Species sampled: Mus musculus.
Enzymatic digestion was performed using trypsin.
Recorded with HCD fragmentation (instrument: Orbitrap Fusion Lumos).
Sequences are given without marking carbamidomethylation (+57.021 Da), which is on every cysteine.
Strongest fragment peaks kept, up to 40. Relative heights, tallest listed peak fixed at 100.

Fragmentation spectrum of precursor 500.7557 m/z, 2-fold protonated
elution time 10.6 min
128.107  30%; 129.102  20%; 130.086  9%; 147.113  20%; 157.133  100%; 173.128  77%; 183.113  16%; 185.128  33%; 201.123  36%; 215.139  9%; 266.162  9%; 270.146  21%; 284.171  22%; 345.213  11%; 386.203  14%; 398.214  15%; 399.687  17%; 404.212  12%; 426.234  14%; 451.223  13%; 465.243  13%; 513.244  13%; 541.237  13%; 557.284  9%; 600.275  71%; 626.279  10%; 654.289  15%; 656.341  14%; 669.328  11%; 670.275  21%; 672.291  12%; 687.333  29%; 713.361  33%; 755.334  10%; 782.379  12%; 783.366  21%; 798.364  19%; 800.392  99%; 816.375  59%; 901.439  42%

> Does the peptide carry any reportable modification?
No modification to report.

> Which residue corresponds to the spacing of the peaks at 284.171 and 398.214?
Peak-to-peak difference 114.043; matches asparagine (N), residue mass 114.043.

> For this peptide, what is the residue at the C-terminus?
It is lysine (K).

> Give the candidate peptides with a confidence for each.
{"VTSLSDNHK": 0.99}

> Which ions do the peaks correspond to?
129.102 [y1-H2O]; 130.086 [y1-NH3]; 147.113 [y1]; 173.128 [a2]; 183.113 [b2-H2O]; 201.123 [b2]; 266.162 [y2-H2O]; 270.146 [b3-H2O]; 284.171 [y2]; 398.214 [y3]; 451.223 [y8²⁺]; 513.244 [y4]; 600.275 [y5]; 713.361 [y6]; 782.379 [y7-H2O]; 783.366 [y7-NH3]; 800.392 [y7]; 901.439 [y8]

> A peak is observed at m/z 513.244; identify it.
m/z 513.244, ion y4, the last 4 residues (DNHK), charge 1+.

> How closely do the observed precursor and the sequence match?
A theoretical m/z of 500.7565 puts the error at -1.7 ppm.

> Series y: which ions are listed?
y1, y2, y3, y4, y5, y6, y7 and y8.